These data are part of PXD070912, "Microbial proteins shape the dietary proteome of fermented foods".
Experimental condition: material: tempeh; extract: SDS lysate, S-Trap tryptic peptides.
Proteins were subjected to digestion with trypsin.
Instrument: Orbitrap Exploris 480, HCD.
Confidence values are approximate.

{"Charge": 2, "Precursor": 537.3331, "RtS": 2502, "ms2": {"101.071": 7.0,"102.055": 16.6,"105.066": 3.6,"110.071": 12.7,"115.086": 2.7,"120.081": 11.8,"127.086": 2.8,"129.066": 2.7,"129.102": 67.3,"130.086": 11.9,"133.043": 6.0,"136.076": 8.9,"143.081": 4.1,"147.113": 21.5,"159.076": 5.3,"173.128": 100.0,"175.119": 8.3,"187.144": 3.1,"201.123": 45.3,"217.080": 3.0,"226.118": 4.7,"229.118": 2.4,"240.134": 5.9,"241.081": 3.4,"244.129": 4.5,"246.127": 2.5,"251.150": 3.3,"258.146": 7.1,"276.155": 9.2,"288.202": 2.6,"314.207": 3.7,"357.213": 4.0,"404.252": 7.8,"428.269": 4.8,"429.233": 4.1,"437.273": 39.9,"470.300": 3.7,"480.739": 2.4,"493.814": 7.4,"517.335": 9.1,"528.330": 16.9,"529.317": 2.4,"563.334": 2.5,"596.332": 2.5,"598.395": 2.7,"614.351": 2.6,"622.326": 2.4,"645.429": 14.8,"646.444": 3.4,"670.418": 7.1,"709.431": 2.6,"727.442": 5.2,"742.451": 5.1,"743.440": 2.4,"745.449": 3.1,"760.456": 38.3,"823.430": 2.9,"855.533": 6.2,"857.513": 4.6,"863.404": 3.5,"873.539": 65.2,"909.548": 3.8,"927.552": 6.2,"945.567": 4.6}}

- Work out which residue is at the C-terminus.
  Residue: lysine (K).

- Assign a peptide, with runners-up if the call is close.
  SIIDKIKEK
Estimated probability: 99%
Also possible: none in contention

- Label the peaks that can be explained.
  102.055 (immonium E); 129.102 (y1-H2O); 130.086 (y1-NH3); 147.113 (y1); 173.128 (a2); 201.123 (b2); 229.118 (int(ID)); 244.129 (int(DK)); 258.146 (y2-H2O); 276.155 (y2); 314.207 (b3); 357.213 (int(IDK)); 404.252 (y3); 428.269 (y7-H2O 2+); 429.233 (b4); 437.273 (y7 2+); 470.300 (int(IIDK)); 493.814 (y8 2+); 517.335 (y4); 528.330 (prec-H2O 2+); 645.429 (y5); 670.418 (b6); 742.451 (y6-H2O); 760.456 (y6); 855.533 (y7-H2O); 873.539 (y7); 909.548 (b8-H2O); 927.552 (b8)

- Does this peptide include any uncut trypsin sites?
  The peptide has 2, after K5 and K7.